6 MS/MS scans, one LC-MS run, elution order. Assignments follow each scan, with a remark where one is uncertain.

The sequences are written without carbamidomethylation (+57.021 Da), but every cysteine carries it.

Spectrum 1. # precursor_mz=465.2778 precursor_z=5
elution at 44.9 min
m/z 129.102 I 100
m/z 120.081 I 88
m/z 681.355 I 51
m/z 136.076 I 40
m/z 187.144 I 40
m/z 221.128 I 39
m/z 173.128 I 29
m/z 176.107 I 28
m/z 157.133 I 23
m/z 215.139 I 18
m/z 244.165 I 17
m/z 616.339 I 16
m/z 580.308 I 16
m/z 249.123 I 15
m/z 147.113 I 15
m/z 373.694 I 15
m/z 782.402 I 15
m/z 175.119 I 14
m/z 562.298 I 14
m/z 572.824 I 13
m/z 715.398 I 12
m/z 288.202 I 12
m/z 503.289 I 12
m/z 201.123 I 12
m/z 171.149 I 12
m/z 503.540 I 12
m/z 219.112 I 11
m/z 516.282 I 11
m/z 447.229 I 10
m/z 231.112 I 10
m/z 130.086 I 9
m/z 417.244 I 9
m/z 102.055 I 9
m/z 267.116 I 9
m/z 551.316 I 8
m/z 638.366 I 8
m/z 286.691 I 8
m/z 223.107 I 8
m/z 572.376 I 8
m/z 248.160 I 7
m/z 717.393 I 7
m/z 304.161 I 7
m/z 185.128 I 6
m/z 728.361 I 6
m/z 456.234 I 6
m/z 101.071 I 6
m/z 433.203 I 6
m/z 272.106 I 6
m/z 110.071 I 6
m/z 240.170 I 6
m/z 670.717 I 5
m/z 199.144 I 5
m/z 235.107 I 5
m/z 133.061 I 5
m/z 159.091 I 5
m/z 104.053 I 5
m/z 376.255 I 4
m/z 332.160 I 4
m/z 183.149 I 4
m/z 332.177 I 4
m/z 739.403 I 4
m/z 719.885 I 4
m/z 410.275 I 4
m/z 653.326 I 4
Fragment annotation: 102.055 immonium E, 129.102 y1-H2O, 130.086 y1-NH3, 136.076 immonium Y, 147.113 y1, 157.133 a2, 185.128 b2, 248.160 y2, 286.691 y5²⁺, 376.255 y3, 410.275 b4, 572.376 y5, 638.366 y16³⁺, 670.717 y17³⁺, 739.403 y12²⁺
Ranked matches:
- ALKPPPIKLYRETNEPVKTK 90%
Share of listed intensity explained: 27%
Order not shown by the fragments: A1-L2, P5-K8, L9-E15, P16-V17

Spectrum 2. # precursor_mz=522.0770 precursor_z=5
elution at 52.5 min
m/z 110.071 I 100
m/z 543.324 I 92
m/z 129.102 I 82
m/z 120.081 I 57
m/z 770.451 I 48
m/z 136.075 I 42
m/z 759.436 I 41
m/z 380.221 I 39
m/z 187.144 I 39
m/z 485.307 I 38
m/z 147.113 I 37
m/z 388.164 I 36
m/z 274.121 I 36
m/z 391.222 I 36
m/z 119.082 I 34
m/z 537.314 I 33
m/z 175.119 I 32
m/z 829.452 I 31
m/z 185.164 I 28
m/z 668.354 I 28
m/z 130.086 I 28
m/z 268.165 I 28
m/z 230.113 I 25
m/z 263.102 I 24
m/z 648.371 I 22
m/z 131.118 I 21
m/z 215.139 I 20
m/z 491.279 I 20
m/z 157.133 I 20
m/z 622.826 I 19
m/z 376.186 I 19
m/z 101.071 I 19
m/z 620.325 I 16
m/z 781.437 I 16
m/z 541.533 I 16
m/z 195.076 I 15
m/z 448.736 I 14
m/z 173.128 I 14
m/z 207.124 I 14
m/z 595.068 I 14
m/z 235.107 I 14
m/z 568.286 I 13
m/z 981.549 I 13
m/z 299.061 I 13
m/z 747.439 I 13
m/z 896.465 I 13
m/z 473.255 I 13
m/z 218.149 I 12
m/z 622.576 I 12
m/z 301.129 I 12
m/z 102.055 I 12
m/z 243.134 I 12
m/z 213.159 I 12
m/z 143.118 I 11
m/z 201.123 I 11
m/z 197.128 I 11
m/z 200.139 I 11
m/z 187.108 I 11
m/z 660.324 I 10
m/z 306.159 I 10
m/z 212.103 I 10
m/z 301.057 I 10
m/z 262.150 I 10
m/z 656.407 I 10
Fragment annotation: 101.071 immonium Q, 110.071 immonium H, 129.102 y1-H2O, 130.086 y1-NH3, 136.075 immonium Y, 147.113 y1, 200.139 y2-H2O, 201.123 y2-NH3, 212.103 b2-H2O, 218.149 y2, 230.113 b2, 268.165 internal-PVA, 376.186 b7-H2O²⁺, 485.307 y5, 491.279 y9²⁺, 648.371 y6, 747.439 y7, 981.549 y9
Ranked matches:
- TQTIHSTYSHQQVIPHVYPVAAK with an M+1 precursor 90%
Share of listed intensity explained: 34%
Order not shown by the fragments: T1-Q2, T3-I14, P15-H16, P19-A21

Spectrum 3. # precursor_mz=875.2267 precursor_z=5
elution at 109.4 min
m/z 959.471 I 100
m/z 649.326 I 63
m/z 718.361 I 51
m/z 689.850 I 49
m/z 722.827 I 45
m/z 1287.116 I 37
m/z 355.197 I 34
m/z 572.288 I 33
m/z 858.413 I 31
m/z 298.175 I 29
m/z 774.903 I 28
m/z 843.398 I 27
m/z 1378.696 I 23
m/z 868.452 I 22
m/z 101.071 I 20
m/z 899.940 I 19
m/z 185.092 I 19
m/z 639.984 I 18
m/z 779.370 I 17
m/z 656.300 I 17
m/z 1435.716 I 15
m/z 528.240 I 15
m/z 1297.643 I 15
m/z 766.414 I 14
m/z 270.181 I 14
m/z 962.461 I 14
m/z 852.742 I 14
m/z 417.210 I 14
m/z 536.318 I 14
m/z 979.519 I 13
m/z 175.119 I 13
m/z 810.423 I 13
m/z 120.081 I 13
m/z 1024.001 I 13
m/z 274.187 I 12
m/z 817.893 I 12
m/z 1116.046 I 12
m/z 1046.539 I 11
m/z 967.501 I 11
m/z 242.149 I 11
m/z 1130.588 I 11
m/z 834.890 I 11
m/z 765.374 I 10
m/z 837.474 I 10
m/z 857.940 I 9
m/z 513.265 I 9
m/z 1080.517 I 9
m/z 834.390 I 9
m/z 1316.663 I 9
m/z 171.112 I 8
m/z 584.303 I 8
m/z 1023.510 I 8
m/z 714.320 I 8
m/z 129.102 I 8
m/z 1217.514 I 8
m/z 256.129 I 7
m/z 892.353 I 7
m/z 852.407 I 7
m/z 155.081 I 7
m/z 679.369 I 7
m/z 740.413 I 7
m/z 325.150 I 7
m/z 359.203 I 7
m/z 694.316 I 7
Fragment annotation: 101.071 immonium Q, 120.081 immonium F, 171.112 a2, 175.119 y1, 256.129 internal-PGT, 528.240 internal-PGTSGQ, 639.984 y16³⁺, 694.316 b13²⁺, 714.320 b14-NH3²⁺, 722.827 b14²⁺, 779.370 b15²⁺, 817.893 y13²⁺, 834.390 b16-H2O²⁺, 834.890 b16-NH3²⁺, 843.398 b16²⁺, 858.413 y23³⁺, 899.940 b17²⁺, 959.471 y16²⁺, 1023.510 y17²⁺, 1116.046 y19²⁺, 1287.116 y23²⁺
Ranked matches:
- TPFVTHPGYDTGNGIQLPGTSGQQPSVGQQMIFEEHGFRR with an M+1 precursor 90%
Share of listed intensity explained: 38%
Order not shown by the fragments: T1-N13, P18-S21, G22-Q23, P25-V27, G28-R39

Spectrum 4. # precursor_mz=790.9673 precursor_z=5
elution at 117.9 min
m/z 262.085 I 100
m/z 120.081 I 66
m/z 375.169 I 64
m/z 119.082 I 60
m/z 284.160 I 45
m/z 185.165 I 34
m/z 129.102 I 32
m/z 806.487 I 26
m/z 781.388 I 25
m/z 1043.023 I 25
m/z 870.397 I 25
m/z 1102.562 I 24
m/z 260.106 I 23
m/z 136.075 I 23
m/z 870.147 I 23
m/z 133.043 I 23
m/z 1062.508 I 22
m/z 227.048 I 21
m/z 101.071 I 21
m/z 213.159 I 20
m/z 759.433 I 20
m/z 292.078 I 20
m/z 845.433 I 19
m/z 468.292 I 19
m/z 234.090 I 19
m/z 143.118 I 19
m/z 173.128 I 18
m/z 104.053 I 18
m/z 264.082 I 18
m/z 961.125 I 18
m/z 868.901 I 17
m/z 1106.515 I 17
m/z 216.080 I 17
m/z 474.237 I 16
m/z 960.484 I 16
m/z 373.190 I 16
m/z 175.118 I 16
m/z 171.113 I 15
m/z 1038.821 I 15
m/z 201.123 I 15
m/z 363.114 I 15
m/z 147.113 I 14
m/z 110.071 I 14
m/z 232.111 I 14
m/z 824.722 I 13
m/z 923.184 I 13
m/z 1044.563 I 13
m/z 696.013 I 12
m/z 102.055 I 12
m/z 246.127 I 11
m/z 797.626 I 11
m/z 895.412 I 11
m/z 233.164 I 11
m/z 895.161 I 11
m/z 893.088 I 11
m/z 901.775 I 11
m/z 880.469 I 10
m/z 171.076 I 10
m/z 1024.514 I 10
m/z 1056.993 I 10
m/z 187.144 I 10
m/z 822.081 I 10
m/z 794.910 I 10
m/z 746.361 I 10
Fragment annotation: 101.071 immonium Q, 102.055 immonium E, 104.053 immonium M, 110.071 immonium H, 120.081 immonium F, 133.043 immonium C(cam), 175.118 y1, 234.090 a2, 262.085 b2, 363.114 internal-CMA, 373.190 internal-CLV, 375.169 b3, 468.292 y4, 474.237 b4, 794.910 y14²⁺, 806.487 y7, 1038.821 y26³⁺, 1043.023 y18²⁺, 1062.508 y27³⁺
Ranked matches:
- TCLVCMASFCQEHLQPHFDSPAFQDHPLQPPVR with an M+1 precursor 90%
Share of listed intensity explained: 39%
Order not shown by the fragments: T1-C2, C5-M6, S8-Q15, P16-D19, S20-H26, P27-Q29, P30-V32

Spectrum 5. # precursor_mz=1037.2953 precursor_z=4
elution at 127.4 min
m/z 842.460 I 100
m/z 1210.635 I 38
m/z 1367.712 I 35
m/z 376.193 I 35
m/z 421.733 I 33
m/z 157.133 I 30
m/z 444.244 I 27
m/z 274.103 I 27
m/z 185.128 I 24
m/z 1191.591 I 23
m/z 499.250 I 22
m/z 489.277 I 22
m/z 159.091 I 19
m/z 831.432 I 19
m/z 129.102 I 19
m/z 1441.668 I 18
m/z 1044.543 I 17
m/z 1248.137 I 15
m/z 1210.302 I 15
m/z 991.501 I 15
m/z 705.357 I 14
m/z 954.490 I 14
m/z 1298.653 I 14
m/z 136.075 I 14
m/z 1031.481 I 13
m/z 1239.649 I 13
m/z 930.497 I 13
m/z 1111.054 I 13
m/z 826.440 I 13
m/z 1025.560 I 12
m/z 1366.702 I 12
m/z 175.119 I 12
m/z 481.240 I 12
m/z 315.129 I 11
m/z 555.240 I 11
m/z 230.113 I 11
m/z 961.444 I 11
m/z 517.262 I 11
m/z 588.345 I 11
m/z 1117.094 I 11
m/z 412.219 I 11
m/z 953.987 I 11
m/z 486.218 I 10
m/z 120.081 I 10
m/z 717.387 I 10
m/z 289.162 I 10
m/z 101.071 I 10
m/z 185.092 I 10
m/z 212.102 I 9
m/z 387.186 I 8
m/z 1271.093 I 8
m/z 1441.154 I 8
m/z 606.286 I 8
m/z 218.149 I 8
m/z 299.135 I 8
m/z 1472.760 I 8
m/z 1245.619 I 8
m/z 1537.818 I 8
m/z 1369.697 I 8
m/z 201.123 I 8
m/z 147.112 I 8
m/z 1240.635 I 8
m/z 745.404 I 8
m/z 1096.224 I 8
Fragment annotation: 101.071 immonium Q, 120.081 immonium F, 129.102 y1-H2O, 147.112 y1, 157.133 a2, 159.091 immonium W, 185.128 b2, 201.123 y2-NH3, 218.149 y2, 412.219 b5-H2O, 421.733 y8²⁺, 444.244 y4, 499.250 b6-H2O, 517.262 b6, 555.240 internal-PDDVQ, 745.404 y7, 842.460 y8, 1025.560 y29³⁺, 1210.302 y34³⁺, 1210.635 y34³⁺ M+1, 1472.760 y13, 1537.818 y29²⁺
Ranked matches:
- ALSGTSPDDVQPGPSVGPPSKDKDKVLPSFWIPSLTPEAK with an M+1 precursor 60%

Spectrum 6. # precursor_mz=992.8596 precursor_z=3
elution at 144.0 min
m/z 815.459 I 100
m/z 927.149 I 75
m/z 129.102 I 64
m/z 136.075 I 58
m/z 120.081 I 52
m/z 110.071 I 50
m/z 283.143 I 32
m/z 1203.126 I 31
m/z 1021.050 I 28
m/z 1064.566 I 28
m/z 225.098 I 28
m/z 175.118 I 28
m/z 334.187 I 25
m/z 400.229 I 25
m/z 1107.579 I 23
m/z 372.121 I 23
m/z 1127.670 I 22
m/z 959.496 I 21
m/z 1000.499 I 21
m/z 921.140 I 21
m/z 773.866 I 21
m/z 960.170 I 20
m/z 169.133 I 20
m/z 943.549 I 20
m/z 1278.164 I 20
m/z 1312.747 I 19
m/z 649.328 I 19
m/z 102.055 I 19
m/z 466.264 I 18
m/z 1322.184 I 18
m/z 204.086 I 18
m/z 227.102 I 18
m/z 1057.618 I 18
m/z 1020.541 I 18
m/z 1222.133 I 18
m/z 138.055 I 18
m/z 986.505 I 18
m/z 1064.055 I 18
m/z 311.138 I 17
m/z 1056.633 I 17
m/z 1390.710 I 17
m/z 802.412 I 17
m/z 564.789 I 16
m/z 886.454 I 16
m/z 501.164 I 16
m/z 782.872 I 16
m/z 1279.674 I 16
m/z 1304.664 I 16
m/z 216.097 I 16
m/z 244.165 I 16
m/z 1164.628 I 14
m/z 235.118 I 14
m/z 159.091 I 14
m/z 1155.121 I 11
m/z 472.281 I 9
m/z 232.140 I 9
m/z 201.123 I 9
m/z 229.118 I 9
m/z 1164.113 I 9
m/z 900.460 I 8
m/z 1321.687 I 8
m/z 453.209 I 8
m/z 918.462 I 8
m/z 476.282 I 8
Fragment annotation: 102.055 immonium E, 110.071 immonium H, 169.133 a2, 175.118 y1, 334.187 b3, 453.209 internal-HSLD, 472.281 y8²⁺, 476.282 y4, 649.328 b6, 773.866 b15-H2O²⁺, 782.872 b15²⁺, 815.459 y7, 918.462 b9-H2O, 927.149 y26³⁺, 943.549 y8, 959.496 y27³⁺, 986.505 p-H2O³⁺, 1020.541 y19²⁺, 1021.050 y19²⁺ M+1, 1056.633 y9, 1064.055 y20²⁺, 1064.566 y20²⁺ M+1, 1107.579 y21²⁺, 1127.670 y10, 1155.121 y22-H2O²⁺, 1164.113 y22²⁺, 1278.164 y24²⁺, 1312.747 y12, 1321.687 y25²⁺, 1322.184 y25²⁺ M+1
Ranked matches:
- VPHSLDLSSPNMANTVNAALKPLETLSR with an M+1 precursor 90%
Share of listed intensity explained: 49%
Order not shown by the fragments: L5-D6, P10-T15, N17-A18, P22-E24, T25-S27

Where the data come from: Sample origin: Homo sapiens. Protein digestion was performed with trypsin. Ions fragmented via HCD.